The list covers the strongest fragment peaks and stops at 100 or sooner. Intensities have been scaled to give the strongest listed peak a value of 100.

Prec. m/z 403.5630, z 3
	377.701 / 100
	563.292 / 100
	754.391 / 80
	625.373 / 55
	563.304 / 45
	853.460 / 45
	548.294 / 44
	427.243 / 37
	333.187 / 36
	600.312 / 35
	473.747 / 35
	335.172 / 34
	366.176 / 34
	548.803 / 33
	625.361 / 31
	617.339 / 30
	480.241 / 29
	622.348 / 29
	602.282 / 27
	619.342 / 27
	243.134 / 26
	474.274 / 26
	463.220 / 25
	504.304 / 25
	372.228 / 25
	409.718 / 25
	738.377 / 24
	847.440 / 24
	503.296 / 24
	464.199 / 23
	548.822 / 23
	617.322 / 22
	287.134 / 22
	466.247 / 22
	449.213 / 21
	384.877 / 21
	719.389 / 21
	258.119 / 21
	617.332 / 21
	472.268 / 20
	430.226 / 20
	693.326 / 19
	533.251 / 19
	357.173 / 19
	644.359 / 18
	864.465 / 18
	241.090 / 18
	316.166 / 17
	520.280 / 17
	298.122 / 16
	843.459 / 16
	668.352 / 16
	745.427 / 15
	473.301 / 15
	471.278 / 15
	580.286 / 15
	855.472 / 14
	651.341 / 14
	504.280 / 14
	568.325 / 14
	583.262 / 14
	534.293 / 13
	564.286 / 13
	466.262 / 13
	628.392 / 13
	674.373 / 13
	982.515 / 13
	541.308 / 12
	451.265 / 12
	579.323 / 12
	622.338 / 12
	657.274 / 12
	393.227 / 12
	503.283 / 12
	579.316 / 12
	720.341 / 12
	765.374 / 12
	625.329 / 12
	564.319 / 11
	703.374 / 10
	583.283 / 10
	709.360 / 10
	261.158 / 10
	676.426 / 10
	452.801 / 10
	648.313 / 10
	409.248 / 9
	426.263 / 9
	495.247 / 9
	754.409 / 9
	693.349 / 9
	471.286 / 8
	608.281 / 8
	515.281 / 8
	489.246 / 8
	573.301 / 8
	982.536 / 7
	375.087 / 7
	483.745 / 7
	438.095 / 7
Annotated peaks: y3 +TGR = 333.187; y5 +GL = 503.296; y6 +N = 617.339; y7 +H = 754.391; y7++ = 377.701; y8 +V = 853.460; y8++ = 427.243; y9 +E = 982.515; y10++ +L = 548.294; y3-NH3 = 316.166; y6-NH3 = 600.312; EVH internal = 366.176
Proposed sequence: ILEVHNGLTGR
Confidence in the match: almost certain, 99%
Mods: none; Molecular formula: C52H89N17O16; Precursor error: -0.1 ppm; Bond coverage: 7 of 10; From protein: phosphoenolpyruvate mutase (NEF87_004219, A0ABY6HWM8); Residues: 160-170; Species: Candidatus Lokiarchaeum; Observed mass: 1207.667 Da; Stretches of unproven order: G7-L8, T9-R11

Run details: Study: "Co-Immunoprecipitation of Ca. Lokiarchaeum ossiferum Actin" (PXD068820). The sample analysed here came from Candidatus Lokiarchaeum ossiferum. Conditions of this sample: material: formaldehyde-crosslinked cell lysate; treatment: IgG beads (control); extract: immunoprecipitation, on-bead digest. The proteins underwent trypsin digestion. Instrument = timsTOF HT.